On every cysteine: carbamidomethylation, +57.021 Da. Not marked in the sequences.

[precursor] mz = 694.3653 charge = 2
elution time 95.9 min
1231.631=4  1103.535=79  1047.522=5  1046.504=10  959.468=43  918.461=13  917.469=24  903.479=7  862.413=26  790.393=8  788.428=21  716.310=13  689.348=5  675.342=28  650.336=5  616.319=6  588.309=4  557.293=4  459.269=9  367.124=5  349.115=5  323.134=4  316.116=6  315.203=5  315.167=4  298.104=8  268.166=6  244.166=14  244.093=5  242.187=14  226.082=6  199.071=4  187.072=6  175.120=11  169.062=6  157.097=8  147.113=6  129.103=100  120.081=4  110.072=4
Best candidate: (+43.01)-IKGEELSEANVR (firm)
Modifications: carbamylation on the N-terminus; Molecular formula: C57H98N18O22; Calculated monoisotopic mass: 1386.7103 Da; Precursor mass error: +4.1 ppm
Interpreted peaks:
1231.631=4 [y11]  1103.535=79 [y10]  1047.522=5 [?]  1046.504=10 [y9]  959.468=43 [?]  918.461=13 [?]  917.469=24 [y8]  903.479=7 [?]  862.413=26 [?]  790.393=8 [?]  788.428=21 [y7]  716.310=13 [?]  689.348=5 [?]  675.342=28 [y6]  650.336=5 [?]  616.319=6 [y11^2]  588.309=4 [y5]  557.293=4 [?]  459.269=9 [y4]  367.124=5 [?]  349.115=5 [?]  323.134=4 [?]  316.116=6 [internal GEE]  315.203=5 [?]  315.167=4 [internal KGE]  298.104=8 [internal GEE-H2O]  268.166=6 [b2-NH3]  244.166=14 [?]  244.093=5 [?]  242.187=14 [?]  226.082=6 [?]  199.071=4 [?]  187.072=6 [internal GE]  175.120=11 [y1]  169.062=6 [internal GE-H2O]  157.097=8 [b1]  147.113=6 [?]  129.103=100 [a1]  120.081=4 [?]  110.072=4 [?]

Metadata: Taxon: Homo sapiens. The sample: strain: HEK293T; material: cells; method: Q Exactive, data-dependent MS/MS. Protease: trypsin. Fragmentation technique: HCD.